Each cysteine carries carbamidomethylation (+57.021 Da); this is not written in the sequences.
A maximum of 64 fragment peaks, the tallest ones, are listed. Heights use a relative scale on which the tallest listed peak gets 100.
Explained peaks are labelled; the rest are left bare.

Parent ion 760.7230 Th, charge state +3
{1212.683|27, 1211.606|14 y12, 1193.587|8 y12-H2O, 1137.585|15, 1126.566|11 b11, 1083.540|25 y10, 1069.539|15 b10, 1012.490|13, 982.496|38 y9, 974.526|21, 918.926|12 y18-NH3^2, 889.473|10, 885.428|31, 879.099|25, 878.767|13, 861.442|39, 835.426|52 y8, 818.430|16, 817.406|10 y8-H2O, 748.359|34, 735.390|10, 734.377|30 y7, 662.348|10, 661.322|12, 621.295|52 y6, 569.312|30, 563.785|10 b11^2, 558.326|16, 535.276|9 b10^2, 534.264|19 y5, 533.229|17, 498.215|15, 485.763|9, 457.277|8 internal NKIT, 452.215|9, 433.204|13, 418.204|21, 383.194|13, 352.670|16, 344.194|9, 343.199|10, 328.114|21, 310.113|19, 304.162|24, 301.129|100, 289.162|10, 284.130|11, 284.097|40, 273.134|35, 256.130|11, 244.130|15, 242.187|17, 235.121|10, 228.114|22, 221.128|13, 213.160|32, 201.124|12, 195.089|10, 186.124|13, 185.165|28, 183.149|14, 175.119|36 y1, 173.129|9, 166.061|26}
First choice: ANKITPDELSGATFTISNTGSR
P(correct): 0.90
Chemical formula: C96H158N28O36 | Monoisotopic mass: 2279.1394 Da | Matched intensity: 27% | Cleavages seen: 9 of 21 | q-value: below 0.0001 | Neutral mass: 2279.147 Da | Residues whose order the peaks leave open: A1-S10, N18-S21

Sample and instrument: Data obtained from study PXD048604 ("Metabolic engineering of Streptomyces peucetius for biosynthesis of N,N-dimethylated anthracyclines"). Sample from Streptomyces peucetius subsp. caesius. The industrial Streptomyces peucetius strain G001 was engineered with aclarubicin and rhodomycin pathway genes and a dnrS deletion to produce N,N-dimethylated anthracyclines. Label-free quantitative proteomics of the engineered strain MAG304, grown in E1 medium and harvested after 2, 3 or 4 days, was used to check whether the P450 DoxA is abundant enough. The protease here was trypsin. The mass spectrometer used was Q Exactive HF, with HCD as the fragmentation method.